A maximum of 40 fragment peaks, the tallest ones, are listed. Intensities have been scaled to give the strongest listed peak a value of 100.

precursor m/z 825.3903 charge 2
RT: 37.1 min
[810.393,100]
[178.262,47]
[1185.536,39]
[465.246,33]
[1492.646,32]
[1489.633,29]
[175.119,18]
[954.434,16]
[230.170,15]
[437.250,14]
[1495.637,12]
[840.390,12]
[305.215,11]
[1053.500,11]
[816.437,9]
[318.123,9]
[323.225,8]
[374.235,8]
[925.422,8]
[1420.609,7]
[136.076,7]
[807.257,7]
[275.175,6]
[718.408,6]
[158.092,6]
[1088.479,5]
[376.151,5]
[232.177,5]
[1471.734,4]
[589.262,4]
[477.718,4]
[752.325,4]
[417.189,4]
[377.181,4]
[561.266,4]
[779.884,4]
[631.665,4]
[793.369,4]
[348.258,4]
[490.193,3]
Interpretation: (+304.21)-C(+57.02)PYDGGVYVC(+57.02)R
Reliability: firm, 99%
Mods: a TMTpro tag on the N-terminus, carbamidomethylation on C1 and carbamidomethylation on C10
Elemental formula: C65[13C]7H109N17[15N]2O21S2
Backbone bonds with an ion: 7 of 10
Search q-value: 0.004
Protein match: Myosin-binding protein C, cardiac-type (Mybpc3, O70468)
Location: 1240-1250
Taxon: Mus musculus
Observed mass: 1648.766 Da
What each peak is:
  136.076 immonium Y
  158.092 y1-NH3
  175.119 y1
  305.215 intact tag
  318.123 y2-NH3
  376.151 internal-PYD
  377.181 internal-GGVY
  417.189 y3-NH3
  437.250 a1
  465.246 b1
  490.193 internal-PYDGG
  589.262 internal-PYDGGV
  793.369 y7-NH3
  810.393 y7
  840.390 b4
  925.422 y8
  954.434 b6
  1053.500 b7
  1088.479 y9
  1185.536 y10

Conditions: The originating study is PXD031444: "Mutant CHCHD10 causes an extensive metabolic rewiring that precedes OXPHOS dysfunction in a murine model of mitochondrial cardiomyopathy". The origin of the sample is Mus musculus. Conditions of this sample: material: heart. Enzyme: trypsin. These are HCD spectra acquired on Orbitrap Fusion Lumos.